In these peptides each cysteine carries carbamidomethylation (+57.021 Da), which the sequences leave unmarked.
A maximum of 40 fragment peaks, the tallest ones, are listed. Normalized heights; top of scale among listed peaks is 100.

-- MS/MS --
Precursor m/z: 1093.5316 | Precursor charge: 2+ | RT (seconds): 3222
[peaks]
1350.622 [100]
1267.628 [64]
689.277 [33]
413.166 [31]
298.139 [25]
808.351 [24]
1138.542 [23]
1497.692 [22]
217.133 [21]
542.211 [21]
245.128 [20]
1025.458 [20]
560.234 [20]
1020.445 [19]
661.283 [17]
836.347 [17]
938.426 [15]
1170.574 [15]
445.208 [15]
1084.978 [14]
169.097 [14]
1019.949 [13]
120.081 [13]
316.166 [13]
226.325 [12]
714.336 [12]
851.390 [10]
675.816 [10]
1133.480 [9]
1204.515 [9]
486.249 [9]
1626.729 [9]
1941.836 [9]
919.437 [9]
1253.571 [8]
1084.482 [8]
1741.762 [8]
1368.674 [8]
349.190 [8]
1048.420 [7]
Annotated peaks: b10 (919.437); y12 (1170.574); y13 (1267.628); y14 (1368.674)
Plausible peptides:
* TSPSTSSAVTPPPVGNQSGQSIS, 0.60
* something else, 0.40
Observed mass: 2185.049 Da
Likely co-fragmented peptide: FPAEDEFPDLSSHNNHMAK, 2+, precursor 1093.48. Ions: b2 (245.128); b3 (316.166); y3 (349.190); b4 (445.208); y4 (486.249); b5 (560.234); b6 (689.277); y6 (714.336); b7 (836.347); y7 (851.390); y8 (938.426); y9 (1025.458); b9 (1048.420); y10 (1138.542); y11 (1253.571); y12 (1350.622); y13 (1497.692); y14 (1626.729); y15 (1741.762); y17 (1941.836)

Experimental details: The sample is from Rattus norvegicus. Experimental condition: strain: Brown Norway; material: visual cortex. Cleavage enzyme: trypsin. The peptides were measured on Orbitrap Exploris 480.